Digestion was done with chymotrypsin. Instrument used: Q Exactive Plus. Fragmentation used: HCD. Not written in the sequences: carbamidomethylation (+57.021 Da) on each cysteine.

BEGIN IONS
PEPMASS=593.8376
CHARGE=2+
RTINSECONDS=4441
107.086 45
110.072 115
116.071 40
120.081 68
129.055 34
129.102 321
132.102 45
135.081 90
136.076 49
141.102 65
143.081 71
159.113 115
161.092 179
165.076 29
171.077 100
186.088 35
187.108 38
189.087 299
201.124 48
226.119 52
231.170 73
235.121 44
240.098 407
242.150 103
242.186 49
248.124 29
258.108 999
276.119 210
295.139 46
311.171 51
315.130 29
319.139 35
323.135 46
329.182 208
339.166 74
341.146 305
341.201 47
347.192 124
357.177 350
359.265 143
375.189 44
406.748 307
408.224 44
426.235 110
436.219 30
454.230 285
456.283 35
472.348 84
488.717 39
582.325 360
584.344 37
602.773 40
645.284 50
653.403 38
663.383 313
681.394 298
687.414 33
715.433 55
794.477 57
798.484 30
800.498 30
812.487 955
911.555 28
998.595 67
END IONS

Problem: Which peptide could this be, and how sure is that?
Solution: TSSVPGADIKVL
Confidence in the match: confident, 99%

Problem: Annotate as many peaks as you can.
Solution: 132.102 is y1 | 159.113 is int SV-CO | 161.092 is a2 | 171.077 is b2-H2O | 187.108 is int SV | 189.087 is b2 | 226.119 is int PGA | 231.170 is y2 | 242.186 is int IK | 248.124 is a3 | 258.108 is b3-H2O | 276.119 is b3 | 341.146 is int PGAD | 347.192 is a4 | 357.177 is b4-H2O | 359.265 is y3 | 375.189 is b4 | 406.748 is y8++ | 454.230 is b5-H2O | 456.283 is y9++ | 472.348 is y4 | 582.325 is int PGADIK | 715.433 is y7 | 794.477 is y8-H2O | 812.487 is y8 | 911.555 is y9 | 998.595 is y10

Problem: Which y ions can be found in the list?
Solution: y1, y2, y3, y4, y7, y8, y9 and y10.

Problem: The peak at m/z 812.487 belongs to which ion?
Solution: m/z 812.487 is y8: the last 8 residues (PGADIKVL), charge 1+.

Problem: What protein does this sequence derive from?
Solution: IQ motif and SEC7 domain-containing protein 1 (IQSEC1, Q6DN90), residues 828 to 839.

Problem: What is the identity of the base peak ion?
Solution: Peak at m/z 258.108, assigned b3-H2O: the first 3 residues (TSS), charge 1+ after loss of water.